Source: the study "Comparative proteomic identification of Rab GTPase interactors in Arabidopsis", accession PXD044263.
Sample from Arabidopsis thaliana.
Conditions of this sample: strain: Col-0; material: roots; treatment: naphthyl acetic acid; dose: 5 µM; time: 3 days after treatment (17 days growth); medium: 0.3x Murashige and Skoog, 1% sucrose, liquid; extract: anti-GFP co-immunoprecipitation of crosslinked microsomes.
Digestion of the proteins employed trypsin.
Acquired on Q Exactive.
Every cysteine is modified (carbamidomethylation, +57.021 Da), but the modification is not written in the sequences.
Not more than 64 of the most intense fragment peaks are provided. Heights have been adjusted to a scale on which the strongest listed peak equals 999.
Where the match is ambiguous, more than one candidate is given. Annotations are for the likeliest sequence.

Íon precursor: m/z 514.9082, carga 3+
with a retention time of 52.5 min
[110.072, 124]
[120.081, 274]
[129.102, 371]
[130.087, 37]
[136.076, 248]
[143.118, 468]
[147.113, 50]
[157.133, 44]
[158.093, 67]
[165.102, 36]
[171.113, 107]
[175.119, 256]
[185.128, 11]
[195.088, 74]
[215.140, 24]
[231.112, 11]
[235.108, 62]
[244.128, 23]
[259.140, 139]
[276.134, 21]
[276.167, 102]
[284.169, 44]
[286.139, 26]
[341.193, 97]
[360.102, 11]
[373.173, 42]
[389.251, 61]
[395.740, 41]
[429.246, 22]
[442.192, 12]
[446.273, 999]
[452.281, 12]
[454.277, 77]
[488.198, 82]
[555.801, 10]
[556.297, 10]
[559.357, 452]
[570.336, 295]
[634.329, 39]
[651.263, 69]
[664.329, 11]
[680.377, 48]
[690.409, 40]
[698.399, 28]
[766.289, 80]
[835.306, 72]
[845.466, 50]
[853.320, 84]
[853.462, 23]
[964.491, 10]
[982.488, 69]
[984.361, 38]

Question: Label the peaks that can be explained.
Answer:
- Y immonium, 136.076
- int. LG-CO, 143.118
- y1-NH3, 158.093
- int. LG, 171.113
- y1, 175.119
- int. IT, 215.140
- b2, 244.128
- y2-NH3, 259.140
- y2, 276.167
- int. DED, 360.102
- b3, 373.173
- y3, 389.251
- y4-NH3, 429.246
- y4, 446.273
- b4, 488.198
- y5, 559.357
- b5, 651.263
- b6, 766.289
- b7-H2O, 835.306
- b7, 853.320
- b8, 984.361

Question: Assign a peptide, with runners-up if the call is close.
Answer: KDEDYDSMLGITR (confidence 99%)

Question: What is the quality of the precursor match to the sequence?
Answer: The calculated value is m/z 514.9083, and the resulting error is -0.3 ppm.